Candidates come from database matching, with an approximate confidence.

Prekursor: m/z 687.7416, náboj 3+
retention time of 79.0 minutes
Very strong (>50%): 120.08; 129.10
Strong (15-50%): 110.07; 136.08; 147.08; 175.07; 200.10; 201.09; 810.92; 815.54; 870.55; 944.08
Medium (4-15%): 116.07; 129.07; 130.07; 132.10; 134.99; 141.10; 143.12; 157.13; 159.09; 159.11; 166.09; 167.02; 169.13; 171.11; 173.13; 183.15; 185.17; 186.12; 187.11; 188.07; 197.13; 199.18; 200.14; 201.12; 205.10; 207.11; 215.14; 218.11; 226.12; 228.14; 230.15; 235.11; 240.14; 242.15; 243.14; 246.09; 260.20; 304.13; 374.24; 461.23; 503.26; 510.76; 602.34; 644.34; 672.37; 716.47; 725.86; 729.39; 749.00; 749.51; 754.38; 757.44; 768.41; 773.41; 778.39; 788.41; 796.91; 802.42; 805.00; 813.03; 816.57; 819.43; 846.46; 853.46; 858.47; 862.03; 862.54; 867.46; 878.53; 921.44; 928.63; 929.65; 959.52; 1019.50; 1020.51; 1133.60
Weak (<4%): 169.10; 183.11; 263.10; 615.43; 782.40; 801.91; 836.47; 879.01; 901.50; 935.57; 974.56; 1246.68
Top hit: SSFDQTVRVLIVTKLNKI - 0.99
Modified residues: none | Molecular formula: C93H161N25O27 | Calculated mass: 2060.1994 Da | Precursor mass error: +1.7 ppm | Explained intensity: 34% | Bonds covered: 12 of 17 | Protein match: Dynein axonemal assembly factor 10 (DNAAF10, Q96MX6) | Residues: 340-357 | Protein's organism: Homo sapiens | Precursor neutral mass: 2060.203 Da | Residues the ladder does not order: T6-R8, T13-L15
Fragment assignments:
- F immonium, 120.08
- y1, 132.10
- a2, 147.08
- b2, 175.07
- y2, 260.20
- b3-H2O, 304.13
- y3, 374.24
- b8(2+), 461.23
- b9(2+), 510.76
- y6, 716.47
- y13(2+), 749.00
- y14(2+), 813.03
- y7, 815.54
- y15-NH3(2+), 862.03
- y15(2+), 870.55
- b16(2+), 901.50
- b8, 921.44
- y8, 928.63
- y16-NH3(2+), 935.57
- y16(2+), 944.08
- b9, 1020.51
- b10, 1133.60
- b11, 1246.68

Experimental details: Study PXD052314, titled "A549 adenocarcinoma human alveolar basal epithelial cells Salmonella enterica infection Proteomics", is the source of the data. The study's record names Escherichia coli and Homo sapiens. The sample: strain: A549; material: cells. There was no protease digestion in this experiment. The peptide ions were fragmented by HCD; the mass spectrometer was Orbitrap Exploris 480.